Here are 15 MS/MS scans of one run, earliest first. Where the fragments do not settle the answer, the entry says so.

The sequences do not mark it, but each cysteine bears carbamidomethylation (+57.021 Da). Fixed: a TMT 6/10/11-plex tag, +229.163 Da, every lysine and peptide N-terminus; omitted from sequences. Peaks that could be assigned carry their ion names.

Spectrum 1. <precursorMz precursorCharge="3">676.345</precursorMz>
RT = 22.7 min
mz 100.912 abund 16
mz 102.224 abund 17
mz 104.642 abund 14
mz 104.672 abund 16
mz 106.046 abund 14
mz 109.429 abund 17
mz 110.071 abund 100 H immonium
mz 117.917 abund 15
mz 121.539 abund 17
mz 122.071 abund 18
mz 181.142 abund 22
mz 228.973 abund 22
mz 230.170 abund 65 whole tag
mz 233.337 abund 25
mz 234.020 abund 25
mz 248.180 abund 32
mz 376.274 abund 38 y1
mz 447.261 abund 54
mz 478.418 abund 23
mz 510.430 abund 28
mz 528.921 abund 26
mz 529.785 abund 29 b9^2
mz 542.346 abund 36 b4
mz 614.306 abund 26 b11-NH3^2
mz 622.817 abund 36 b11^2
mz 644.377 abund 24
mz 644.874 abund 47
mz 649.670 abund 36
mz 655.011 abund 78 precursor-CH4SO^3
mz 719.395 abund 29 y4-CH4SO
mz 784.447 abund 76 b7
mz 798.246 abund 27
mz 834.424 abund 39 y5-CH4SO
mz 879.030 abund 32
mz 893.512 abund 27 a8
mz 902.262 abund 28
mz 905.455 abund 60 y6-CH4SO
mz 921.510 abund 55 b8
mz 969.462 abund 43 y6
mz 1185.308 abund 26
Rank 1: AAVAAGNHHADM(+15.99)EMK
Match probability: 0.60
Also possible: AAVAAGNHHADMEM(+15.99)K (confidence 0.30)

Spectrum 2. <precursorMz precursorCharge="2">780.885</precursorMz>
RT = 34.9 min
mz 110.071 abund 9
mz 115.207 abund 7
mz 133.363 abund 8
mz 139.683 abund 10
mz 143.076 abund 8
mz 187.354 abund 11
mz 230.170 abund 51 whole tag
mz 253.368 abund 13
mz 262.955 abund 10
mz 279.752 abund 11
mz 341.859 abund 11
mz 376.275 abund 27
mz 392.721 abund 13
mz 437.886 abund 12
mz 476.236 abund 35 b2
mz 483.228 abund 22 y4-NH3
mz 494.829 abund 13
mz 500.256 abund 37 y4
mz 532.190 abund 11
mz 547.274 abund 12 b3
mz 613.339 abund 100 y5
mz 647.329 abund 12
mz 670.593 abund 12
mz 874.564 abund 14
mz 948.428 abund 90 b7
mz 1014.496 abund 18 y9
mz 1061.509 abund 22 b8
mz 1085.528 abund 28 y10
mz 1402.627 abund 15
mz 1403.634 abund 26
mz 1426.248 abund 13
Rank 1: MDATANDIPNNR
Match probability: 0.90
Also possible: none close
Calculated monoisotopic mass: 1559.7565 Da; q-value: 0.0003

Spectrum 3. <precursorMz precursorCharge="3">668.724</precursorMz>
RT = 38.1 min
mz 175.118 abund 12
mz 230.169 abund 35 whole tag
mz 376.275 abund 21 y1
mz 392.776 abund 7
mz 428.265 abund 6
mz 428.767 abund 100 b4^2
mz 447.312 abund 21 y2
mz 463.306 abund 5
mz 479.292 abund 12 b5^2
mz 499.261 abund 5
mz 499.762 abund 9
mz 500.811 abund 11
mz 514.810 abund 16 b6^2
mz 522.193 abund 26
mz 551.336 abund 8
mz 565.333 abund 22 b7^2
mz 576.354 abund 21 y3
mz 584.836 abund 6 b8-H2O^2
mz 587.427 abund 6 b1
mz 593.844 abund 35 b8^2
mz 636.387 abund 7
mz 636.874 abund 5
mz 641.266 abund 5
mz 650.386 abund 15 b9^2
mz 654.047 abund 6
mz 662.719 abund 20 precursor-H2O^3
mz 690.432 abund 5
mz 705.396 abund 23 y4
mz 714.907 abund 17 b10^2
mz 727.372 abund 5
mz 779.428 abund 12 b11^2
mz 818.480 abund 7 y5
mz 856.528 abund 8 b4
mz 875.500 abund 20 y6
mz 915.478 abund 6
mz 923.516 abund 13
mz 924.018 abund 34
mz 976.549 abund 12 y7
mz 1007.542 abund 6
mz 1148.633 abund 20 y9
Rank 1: KGPDTATGLEEAK
Match probability: 0.99
Also possible: none close
Calculated monoisotopic mass: 2003.1508 Da; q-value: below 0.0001

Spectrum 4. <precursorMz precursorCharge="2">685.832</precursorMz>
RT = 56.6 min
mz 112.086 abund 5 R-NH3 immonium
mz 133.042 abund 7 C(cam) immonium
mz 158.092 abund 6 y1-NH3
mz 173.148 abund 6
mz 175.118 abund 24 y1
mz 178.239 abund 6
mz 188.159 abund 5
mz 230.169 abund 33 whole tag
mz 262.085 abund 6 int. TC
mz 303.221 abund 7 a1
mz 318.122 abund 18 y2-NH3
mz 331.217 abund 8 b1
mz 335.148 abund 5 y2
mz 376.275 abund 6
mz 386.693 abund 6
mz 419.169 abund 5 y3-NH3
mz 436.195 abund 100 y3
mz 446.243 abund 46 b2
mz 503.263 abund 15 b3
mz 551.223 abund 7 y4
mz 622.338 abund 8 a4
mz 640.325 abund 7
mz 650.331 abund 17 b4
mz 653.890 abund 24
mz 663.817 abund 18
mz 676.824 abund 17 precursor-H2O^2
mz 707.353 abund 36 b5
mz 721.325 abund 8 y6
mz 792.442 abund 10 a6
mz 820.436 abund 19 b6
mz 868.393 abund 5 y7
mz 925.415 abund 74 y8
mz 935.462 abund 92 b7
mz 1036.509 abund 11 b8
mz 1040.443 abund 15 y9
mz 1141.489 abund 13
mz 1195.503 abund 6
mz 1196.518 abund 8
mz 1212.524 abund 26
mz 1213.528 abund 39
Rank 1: TDGFGIDTCR
Match probability: 0.99
Also possible: none close
Calculated monoisotopic mass: 1369.6499 Da; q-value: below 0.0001

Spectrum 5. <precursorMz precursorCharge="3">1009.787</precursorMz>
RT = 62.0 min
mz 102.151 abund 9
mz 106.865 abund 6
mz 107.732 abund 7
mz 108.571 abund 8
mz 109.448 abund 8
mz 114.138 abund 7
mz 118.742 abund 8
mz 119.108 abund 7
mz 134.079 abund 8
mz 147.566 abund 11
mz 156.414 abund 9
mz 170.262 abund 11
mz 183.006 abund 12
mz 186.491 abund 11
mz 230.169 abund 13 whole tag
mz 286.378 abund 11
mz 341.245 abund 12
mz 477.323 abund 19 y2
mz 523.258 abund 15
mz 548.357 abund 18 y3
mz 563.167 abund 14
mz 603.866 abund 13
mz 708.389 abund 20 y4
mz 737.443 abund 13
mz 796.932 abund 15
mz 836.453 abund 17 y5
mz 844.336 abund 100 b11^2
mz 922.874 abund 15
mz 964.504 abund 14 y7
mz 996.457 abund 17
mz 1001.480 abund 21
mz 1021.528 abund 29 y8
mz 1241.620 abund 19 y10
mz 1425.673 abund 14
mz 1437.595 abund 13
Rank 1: FRDEECSCVCDVGYGGAQCATK
Match probability: 0.90
Also possible: none close
Calculated monoisotopic mass: 3026.3396 Da; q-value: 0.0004

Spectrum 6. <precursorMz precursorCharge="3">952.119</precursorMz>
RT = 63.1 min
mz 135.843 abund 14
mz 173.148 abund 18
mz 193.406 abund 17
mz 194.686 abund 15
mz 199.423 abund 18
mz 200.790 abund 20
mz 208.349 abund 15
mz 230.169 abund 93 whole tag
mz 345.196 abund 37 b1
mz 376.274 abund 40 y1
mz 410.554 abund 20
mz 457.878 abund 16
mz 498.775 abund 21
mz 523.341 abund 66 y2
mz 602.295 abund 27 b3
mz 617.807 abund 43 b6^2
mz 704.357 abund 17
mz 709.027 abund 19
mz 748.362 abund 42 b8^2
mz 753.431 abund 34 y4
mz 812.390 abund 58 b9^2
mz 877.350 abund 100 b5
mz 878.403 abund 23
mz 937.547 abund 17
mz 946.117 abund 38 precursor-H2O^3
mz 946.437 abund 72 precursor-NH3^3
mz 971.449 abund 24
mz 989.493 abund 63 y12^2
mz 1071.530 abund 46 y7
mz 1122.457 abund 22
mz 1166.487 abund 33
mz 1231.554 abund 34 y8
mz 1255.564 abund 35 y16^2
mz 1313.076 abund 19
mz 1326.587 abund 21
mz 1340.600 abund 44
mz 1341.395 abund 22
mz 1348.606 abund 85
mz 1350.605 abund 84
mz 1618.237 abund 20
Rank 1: DQECDKFNQCGTCTEFK
Match probability: 0.99
Also possible: none close
Calculated monoisotopic mass: 2853.3340 Da; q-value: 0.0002

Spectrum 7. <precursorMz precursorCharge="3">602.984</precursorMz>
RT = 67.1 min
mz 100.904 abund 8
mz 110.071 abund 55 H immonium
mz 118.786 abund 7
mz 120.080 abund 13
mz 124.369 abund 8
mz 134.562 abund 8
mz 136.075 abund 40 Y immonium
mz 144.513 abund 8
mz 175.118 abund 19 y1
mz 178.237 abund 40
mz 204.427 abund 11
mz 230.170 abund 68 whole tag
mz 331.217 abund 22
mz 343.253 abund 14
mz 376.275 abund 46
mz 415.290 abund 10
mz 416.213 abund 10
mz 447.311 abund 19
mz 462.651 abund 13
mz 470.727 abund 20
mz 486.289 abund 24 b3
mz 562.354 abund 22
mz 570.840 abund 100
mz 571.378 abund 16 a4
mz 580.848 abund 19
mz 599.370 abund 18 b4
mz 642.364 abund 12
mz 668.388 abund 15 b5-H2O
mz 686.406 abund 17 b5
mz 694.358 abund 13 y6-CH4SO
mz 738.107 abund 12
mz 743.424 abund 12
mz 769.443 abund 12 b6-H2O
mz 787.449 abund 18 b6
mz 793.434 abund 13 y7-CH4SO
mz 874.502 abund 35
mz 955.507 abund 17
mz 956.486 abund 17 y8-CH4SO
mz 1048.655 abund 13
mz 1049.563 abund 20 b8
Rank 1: AQGLSTYVM(+15.99)DAHIR
Match probability: 0.90
Also possible: none close
Calculated monoisotopic mass: 1805.9297 Da; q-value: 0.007

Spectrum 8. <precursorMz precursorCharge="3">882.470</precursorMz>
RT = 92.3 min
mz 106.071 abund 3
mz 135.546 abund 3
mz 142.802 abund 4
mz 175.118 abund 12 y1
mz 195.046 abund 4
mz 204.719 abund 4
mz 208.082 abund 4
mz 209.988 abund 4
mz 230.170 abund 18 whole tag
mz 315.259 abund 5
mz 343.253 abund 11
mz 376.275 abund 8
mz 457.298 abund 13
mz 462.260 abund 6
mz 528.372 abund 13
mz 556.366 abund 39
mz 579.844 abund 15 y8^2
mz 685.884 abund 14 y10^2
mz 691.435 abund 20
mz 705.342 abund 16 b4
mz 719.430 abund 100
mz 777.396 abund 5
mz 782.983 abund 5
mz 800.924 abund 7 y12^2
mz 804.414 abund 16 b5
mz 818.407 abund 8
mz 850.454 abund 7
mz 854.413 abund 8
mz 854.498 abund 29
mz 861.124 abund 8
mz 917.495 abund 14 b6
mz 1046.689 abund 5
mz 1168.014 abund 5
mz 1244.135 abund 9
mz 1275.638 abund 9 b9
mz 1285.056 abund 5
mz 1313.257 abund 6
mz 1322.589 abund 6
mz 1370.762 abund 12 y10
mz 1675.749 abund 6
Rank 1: VCSEVLQTEPDNVNALKDR
Match probability: 0.90
Also possible: none close
Calculated monoisotopic mass: 2644.3896 Da; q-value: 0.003

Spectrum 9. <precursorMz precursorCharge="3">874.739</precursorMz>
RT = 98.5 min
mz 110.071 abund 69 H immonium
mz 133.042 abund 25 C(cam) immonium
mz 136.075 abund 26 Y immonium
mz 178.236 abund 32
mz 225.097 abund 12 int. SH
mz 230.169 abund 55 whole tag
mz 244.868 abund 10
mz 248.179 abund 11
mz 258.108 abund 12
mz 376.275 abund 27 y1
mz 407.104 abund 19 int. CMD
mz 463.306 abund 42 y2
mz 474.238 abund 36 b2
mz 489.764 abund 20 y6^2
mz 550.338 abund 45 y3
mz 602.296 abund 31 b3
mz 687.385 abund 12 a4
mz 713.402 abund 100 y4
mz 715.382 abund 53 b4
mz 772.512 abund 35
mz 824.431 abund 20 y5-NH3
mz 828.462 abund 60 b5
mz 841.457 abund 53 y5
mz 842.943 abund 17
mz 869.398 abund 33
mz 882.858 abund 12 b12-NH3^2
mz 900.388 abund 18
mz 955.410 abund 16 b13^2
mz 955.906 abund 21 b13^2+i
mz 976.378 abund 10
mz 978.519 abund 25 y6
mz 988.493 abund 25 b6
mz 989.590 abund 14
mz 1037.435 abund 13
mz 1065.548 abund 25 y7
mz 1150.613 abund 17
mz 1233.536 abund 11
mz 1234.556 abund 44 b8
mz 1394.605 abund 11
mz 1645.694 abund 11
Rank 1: EDQLLCMDCYSHQYSSK
Match probability: 0.99
Also possible: none close
Calculated monoisotopic mass: 2621.1966 Da; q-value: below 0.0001

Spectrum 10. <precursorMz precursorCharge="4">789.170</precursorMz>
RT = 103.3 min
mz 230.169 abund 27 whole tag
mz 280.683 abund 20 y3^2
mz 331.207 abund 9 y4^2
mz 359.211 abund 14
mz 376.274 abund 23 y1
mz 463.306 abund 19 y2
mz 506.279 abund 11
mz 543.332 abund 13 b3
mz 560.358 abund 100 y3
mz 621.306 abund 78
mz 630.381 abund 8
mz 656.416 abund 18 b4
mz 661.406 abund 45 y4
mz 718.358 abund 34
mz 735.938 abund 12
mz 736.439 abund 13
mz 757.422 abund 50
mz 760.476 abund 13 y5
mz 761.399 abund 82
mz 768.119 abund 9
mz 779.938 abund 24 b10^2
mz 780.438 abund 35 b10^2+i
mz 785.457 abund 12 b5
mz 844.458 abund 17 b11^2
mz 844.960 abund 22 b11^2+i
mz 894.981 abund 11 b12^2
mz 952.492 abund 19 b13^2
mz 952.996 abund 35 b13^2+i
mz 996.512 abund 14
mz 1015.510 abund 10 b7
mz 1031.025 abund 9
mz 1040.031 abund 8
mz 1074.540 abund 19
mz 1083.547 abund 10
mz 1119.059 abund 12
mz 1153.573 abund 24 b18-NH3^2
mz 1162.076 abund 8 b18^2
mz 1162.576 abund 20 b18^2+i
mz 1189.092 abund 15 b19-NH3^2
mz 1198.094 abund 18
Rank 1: LEAIEDDSVKETDSSSASAVTPSK
Match probability: 0.98
Also possible: none close
Calculated monoisotopic mass: 3152.6545 Da; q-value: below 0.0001

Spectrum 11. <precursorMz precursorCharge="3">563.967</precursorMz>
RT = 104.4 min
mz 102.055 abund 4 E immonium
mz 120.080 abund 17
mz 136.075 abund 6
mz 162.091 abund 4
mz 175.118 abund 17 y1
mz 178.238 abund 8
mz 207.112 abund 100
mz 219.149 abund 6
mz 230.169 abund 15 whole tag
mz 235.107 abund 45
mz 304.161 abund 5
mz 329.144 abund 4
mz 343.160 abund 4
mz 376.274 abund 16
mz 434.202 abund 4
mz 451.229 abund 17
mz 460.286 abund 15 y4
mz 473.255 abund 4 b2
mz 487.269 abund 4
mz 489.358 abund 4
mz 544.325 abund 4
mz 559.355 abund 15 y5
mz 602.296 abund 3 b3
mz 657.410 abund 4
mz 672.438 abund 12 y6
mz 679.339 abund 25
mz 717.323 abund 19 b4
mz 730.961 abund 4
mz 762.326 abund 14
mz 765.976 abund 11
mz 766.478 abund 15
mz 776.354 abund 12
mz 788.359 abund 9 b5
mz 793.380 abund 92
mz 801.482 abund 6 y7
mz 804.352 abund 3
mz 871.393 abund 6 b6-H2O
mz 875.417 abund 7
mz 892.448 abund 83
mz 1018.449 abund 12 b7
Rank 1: NEEDATELVTLAR
Match probability: 0.99
Also possible: none close
Calculated monoisotopic mass: 1688.8784 Da; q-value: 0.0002

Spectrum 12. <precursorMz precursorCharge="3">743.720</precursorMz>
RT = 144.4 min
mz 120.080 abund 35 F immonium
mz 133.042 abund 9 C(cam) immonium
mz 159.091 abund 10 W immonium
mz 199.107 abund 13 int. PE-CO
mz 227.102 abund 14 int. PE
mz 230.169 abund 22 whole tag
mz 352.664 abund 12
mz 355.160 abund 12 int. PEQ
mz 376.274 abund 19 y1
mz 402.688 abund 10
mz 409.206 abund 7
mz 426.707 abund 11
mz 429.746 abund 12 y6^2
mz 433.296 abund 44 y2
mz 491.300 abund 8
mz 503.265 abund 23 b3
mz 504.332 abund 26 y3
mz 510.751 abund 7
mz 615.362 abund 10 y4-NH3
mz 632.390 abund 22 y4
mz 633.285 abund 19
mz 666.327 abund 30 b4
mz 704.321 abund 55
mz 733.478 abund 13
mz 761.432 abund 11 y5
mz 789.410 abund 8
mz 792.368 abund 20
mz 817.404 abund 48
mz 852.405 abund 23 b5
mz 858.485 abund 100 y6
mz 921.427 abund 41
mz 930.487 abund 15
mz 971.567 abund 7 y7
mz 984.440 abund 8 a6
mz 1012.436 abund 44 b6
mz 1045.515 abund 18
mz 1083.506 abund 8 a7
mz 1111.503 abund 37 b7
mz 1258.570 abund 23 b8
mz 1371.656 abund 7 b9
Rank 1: SGEYWCVFLPEQAGK
Match probability: 0.99
Also possible: none close
Calculated monoisotopic mass: 2228.1342 Da; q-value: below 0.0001

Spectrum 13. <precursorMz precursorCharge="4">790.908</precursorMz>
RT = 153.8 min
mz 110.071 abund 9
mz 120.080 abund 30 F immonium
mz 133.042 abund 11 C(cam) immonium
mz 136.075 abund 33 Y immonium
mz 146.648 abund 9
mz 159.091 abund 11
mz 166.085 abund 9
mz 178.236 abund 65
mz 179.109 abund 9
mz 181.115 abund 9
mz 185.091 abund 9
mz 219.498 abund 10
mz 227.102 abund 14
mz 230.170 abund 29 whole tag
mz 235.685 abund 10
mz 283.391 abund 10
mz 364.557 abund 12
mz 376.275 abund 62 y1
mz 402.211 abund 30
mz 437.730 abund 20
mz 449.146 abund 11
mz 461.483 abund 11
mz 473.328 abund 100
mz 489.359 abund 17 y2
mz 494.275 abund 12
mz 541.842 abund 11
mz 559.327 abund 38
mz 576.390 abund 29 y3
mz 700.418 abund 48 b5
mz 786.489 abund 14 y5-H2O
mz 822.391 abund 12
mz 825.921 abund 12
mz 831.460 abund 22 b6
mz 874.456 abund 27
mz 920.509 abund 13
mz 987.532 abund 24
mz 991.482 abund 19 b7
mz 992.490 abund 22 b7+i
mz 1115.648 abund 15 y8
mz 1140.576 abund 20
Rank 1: ATIANMCPEYGATAAFFPVDEVSIK
Match probability: 0.90
Also possible: none close
Calculated monoisotopic mass: 3159.6026 Da; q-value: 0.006

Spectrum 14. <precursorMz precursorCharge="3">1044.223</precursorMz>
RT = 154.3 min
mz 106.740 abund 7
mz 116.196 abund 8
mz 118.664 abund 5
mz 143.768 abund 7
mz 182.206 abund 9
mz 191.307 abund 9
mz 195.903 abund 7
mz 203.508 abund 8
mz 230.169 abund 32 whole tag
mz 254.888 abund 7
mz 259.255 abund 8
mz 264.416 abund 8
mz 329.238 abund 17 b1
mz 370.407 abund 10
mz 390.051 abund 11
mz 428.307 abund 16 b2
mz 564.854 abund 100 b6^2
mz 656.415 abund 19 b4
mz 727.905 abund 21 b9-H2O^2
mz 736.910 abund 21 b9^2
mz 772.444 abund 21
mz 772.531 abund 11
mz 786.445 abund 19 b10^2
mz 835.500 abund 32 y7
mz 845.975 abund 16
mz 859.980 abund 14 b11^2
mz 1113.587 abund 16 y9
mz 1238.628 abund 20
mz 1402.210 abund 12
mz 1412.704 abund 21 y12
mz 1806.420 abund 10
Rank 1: VVLDKDPCSVFPSDYDLFISLSR
Match probability: 0.90
Also possible: none close
Calculated monoisotopic mass: 3129.6462 Da; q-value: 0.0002

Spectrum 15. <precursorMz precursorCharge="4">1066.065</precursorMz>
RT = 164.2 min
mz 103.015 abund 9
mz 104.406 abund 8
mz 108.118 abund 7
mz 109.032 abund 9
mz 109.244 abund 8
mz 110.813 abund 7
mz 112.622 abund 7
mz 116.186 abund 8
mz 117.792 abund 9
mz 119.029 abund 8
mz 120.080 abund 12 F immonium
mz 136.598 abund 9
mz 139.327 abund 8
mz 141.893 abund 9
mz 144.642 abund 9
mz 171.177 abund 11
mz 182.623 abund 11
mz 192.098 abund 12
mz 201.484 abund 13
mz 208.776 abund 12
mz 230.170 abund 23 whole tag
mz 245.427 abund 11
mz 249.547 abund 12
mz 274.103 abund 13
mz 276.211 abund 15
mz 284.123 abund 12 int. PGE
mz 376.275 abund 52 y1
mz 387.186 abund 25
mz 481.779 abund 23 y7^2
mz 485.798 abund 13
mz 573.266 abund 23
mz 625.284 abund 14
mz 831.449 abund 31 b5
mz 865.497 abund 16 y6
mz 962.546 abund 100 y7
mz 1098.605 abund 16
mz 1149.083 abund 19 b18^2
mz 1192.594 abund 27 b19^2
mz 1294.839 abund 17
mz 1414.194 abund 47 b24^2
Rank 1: TSWNILQPGEDEVREEALSTGGLDLIFVPGLGFDK
Match probability: 0.60
Also possible: none close

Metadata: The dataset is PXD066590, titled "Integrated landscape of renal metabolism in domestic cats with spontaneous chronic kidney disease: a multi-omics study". The specimen is from Felis catus. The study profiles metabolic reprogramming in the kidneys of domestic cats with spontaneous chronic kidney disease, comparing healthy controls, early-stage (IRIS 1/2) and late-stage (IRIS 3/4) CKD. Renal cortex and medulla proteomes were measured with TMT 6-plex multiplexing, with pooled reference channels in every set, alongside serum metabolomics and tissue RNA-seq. Experimental condition: material: kidney cortex. Enzymatic digestion was performed using trypsin. Mass spectrometer used: Orbitrap Fusion Lumos.